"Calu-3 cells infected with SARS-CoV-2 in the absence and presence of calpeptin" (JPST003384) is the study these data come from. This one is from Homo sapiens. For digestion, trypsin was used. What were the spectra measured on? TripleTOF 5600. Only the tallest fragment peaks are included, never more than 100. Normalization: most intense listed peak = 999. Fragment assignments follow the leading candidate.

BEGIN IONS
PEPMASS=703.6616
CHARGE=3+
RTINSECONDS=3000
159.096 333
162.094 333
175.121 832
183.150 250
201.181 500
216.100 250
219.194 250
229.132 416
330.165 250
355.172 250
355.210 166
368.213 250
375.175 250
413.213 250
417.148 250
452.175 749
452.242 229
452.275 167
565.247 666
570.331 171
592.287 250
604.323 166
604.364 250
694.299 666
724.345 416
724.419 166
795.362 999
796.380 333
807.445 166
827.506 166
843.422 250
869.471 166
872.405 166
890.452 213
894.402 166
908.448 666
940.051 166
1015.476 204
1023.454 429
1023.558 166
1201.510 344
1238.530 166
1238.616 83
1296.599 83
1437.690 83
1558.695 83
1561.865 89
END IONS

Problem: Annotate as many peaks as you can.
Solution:
y1 175.121
internal DLT 330.165
y3 452.175
b1 452.242
y4 565.247
y5 694.299
y6 795.362
y7 908.448
b7 1015.476
y8 1023.454
y11 1238.530
b10-H2O 1296.599

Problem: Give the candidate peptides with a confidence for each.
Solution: (itraq8)-M(ox)TNGFSGADLTEIC(mmts)QR, probability 0.99

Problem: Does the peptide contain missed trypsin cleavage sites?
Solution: No, none.

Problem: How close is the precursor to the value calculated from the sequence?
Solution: Referenced to the computed m/z of 703.6621, the error is -0.7 ppm.